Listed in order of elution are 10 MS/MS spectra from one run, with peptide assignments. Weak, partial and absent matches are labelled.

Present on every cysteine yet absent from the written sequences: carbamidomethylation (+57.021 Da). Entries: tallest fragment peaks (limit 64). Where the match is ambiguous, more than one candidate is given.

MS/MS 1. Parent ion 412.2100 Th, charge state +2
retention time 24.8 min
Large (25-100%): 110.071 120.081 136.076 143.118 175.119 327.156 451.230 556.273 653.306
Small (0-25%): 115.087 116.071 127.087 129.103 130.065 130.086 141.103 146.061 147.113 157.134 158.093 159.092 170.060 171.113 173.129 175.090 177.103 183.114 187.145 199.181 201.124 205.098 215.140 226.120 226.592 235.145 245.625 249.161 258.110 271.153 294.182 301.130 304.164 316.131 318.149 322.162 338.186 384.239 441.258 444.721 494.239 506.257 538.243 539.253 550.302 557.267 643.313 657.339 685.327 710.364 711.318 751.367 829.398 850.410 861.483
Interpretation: unassigned

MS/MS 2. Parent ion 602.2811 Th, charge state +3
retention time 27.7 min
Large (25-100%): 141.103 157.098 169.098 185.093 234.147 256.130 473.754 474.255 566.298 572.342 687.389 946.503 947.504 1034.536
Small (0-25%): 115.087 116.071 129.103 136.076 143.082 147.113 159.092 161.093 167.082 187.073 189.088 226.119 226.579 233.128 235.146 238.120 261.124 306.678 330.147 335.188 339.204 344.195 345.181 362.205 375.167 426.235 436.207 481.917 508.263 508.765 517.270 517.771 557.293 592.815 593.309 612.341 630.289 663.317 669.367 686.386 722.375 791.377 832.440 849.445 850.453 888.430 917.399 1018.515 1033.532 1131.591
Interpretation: SLYHTEDAPQEMVER
Confidence: 50%
Runners-up: none found
Labelled peaks: 663.317 y5; 791.377 y6; 888.430 y7; 917.399 b8; 436.207 y7-NH3^2+; 136.076 imm Y

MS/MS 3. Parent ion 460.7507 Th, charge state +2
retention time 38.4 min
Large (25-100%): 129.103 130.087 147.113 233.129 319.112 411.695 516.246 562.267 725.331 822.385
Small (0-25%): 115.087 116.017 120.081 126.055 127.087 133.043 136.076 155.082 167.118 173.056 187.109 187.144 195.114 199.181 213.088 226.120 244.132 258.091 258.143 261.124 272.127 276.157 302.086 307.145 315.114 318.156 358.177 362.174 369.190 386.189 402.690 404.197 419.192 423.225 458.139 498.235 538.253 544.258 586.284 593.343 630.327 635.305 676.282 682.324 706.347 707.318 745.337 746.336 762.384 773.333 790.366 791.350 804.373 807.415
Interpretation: ITMIWEK
Confidence: 55%
Runners-up: none found
Labelled peaks: 147.113 y1; 276.157 y2; 706.347 y5; 807.415 y6; 129.103 y1-H2O; 130.087 y1-NH3; 258.143 y2-H2O; 790.366 y6-NH3; 187.144 a2

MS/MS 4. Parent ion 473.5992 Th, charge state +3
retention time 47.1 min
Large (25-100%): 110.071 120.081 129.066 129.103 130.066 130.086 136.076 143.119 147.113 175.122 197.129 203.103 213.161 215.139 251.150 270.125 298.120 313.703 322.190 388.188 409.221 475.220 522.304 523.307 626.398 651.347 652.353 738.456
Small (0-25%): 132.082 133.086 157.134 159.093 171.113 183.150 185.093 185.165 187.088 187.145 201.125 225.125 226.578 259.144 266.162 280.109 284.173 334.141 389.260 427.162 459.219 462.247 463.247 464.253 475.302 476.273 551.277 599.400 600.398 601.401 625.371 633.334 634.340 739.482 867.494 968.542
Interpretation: no reliable match

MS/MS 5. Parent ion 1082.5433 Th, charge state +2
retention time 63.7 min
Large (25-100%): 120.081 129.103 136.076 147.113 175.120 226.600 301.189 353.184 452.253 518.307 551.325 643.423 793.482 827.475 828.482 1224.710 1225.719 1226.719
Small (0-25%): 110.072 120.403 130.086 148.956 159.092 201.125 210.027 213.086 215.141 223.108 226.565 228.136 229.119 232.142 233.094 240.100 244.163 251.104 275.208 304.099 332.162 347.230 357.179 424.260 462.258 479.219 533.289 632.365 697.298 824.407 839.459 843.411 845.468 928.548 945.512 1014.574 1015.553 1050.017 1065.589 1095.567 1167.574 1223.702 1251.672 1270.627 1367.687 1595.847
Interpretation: none found

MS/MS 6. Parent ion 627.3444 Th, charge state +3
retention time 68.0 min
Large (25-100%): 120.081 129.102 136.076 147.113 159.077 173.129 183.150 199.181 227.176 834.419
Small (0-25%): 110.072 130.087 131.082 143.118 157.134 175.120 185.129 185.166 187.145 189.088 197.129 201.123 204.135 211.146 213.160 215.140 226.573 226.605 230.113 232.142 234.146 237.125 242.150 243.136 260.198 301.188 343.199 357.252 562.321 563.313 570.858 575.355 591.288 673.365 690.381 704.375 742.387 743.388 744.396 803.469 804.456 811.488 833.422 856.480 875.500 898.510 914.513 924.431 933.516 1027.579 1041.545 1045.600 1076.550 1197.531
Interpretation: unknown

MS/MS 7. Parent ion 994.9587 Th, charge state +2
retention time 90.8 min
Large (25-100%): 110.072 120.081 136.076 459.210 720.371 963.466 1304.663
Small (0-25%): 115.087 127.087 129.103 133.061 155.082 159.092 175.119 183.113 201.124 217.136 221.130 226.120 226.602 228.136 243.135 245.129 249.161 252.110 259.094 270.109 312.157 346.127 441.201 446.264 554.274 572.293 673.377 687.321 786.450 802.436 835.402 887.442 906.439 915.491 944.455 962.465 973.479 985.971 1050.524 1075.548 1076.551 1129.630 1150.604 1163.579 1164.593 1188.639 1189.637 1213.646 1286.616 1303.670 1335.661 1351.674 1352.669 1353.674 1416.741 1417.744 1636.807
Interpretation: unidentified

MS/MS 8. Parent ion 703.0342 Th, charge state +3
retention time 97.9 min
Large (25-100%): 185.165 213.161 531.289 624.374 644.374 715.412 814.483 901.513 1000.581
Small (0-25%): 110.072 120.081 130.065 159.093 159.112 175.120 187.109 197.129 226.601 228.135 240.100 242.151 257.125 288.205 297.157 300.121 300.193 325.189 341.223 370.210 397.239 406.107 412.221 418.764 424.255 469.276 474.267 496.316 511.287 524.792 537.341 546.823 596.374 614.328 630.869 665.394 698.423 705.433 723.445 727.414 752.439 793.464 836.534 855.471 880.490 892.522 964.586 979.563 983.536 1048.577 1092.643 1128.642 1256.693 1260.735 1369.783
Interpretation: AIGRNVSYDSEVTAILENR
Confidence: 65%
Runners-up: none found
Labelled peaks: 175.120 y1; 531.289 y4; 644.374 y5; 715.412 y6; 242.151 b3

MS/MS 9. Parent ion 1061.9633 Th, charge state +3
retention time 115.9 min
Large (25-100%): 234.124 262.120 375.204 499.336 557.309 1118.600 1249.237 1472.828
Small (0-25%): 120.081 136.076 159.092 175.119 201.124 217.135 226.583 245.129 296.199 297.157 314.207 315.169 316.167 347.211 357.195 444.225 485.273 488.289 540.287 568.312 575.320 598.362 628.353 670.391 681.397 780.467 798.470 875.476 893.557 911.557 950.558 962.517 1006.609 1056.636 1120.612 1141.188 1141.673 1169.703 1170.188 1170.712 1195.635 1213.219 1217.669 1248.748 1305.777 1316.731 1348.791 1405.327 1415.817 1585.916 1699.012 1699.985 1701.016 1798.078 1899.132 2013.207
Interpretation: NFLLSIASGGLVLTVIIGVVVGVSNFDPVKR
Confidence: 99%
Runners-up: none found
Precursor error: +7.8 ppm
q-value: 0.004
Labelled peaks: 175.119 y1; 499.336 y4; 875.476 y7; 962.517 y8; 1118.600 y10; 1217.669 y11; 1316.731 y12; 1415.817 y13; 1472.828 y14; 1585.916 y15; 1699.012 y16; 1798.078 y17; 1899.132 y18; 1006.609 y19^2+; 1141.188 y22^2+; 1169.703 y23^2+; 1213.219 y24^2+; 1248.748 y25^2+; 1348.791 y27^2+; 1405.327 y28^2+; 262.120 b2; 375.204 b3; 488.289 b4; 575.320 b5; 357.195 b3-H2O; 557.309 b5-H2O; 670.391 b6-H2O; 234.124 a2; 347.211 a3; 201.124 internal-LS; 296.199 internal-LLS-H2O; 314.207 internal-LLS; 315.169 internal-SGGL; 120.081 imm F

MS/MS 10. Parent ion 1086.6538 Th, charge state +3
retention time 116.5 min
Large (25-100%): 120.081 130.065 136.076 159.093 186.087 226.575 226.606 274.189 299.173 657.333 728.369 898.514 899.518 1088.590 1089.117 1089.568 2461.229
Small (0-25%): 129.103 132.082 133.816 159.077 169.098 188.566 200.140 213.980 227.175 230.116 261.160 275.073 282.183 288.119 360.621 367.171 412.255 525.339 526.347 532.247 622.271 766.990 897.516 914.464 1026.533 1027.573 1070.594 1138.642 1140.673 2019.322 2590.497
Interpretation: GQLLLIVVTPALLWVLYNILQPALNQINK
Confidence: 85%
Runners-up: none found
Precursor error: +2.5 ppm
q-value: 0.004
Labelled peaks: 897.516 y8; 186.087 b2; 299.173 b3; 412.255 b4; 525.339 b5; 129.103 y1-H2O; 282.183 internal-PAL; 136.076 imm Y; 159.093 imm W

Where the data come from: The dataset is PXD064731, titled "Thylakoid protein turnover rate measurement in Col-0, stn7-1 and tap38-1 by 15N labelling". Source species: Arabidopsis thaliana. Experimental condition: strain: Col-0; genotype: wild type; treatment: 15N metabolic labelling. Digestion of the proteins employed trypsin. Which instrument and fragmentation? Orbitrap Exploris 240 and HCD.